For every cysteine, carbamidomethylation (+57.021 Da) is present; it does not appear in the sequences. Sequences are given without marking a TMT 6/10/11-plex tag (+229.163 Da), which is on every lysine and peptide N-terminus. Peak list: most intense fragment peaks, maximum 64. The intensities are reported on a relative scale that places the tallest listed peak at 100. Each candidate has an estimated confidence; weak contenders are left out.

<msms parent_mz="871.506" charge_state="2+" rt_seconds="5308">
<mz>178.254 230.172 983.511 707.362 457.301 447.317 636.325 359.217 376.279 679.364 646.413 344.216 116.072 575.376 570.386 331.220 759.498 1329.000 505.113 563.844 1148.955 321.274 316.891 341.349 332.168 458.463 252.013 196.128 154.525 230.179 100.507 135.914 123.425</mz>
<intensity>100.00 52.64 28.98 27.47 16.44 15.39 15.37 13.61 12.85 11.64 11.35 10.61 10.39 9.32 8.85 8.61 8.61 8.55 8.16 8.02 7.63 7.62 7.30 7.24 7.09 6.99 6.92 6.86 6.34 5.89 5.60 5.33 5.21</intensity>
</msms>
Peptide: EYNAYLIAQAK (near certain)
PTMs: only the fixed ones; Chemical formula: C75[13C]8H130N16[15N]2O22; Calculated mass: 1740.9816 Da; Intensity explained: 46%; Bond coverage: 8 of 10; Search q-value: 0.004; Measured neutral mass: 1740.997 Da; Stretches of unproven order: Y2-N3, Y5-L6
Interpreted peaks: 230.172 [intact tag] | 331.220 [a1] | 359.217 [b1] | 376.279 [y1] | 447.317 [y2] | 575.376 [y3] | 636.325 [b3] | 646.413 [y4] | 679.364 [a4] | 707.362 [b4] | 759.498 [y5] | 983.511 [b6]

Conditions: Sample organism: Desulfitobacterium hafniense DCB-2. Conditions of this sample: strain: DCB-2; material: cells; extract: OFF-Gel peptide fraction; fraction: 06. Proteolytic enzyme: trypsin. Data were collected with HCD fragmentation on Orbitrap Fusion Lumos.